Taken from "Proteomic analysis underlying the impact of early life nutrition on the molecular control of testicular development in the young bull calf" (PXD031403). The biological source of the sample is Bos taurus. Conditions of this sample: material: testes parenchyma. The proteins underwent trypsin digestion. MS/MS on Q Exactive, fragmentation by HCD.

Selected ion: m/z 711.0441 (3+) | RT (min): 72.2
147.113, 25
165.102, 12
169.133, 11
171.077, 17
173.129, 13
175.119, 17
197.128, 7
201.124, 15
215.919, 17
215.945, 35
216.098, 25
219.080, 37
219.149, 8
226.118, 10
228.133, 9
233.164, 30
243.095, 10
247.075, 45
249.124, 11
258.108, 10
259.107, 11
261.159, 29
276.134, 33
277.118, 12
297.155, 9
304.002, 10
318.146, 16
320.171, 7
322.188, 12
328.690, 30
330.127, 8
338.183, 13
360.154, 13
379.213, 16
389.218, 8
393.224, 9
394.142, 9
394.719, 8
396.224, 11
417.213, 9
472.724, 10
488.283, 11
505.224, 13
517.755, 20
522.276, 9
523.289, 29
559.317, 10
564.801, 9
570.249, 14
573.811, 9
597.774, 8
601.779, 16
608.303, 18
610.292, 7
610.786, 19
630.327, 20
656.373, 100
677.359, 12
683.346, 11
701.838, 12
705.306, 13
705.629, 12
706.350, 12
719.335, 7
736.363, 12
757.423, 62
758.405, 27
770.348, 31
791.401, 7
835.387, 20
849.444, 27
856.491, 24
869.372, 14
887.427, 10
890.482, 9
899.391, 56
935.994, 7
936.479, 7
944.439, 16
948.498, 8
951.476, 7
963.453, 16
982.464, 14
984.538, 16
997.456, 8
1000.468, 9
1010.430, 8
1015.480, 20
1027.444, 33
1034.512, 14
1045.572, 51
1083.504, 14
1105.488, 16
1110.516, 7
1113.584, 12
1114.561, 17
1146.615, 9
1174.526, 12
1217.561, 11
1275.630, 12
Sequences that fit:
1) FLPGYVGGVQEGAVTPAGAVNK 99%
Mods: none; Elemental formula: C97H151N25O29; Mass error: -0.2 ppm; Organism: Bos taurus; Neutral mass: 2130.110 Da
Fragment ions: 656.37: y7; 757.42: y8; 328.69: y7(2+); 233.16: a2; 261.16: b2; 147.11: y1; 856.49: y9; 984.54: y11; 318.15: internal PGY; 379.21: y8(2+); 1275.63: b13; 1113.58: y12; 677.36: b6; 396.22: internal PAGAV; 488.28: y5; 559.32: y6; 226.12: internal PAG; 258.11: internal EGA; 417.21: internal PGYV; 890.48: b9; 297.16: internal PAGA; 228.13: internal GAV; 791.40: b8; 320.17: y7-NH3(2+); 935.99: y20(2+)
Likely interfering peptide: DMFQETM(ox)EAFR/2 at m/z 710.80, with 175.12: y1; 247.08: b2; 322.19: y2; 393.22: y3; 394.14: b3; 770.35: y6; 899.39: y7; 1027.44: y8; 1174.53: y9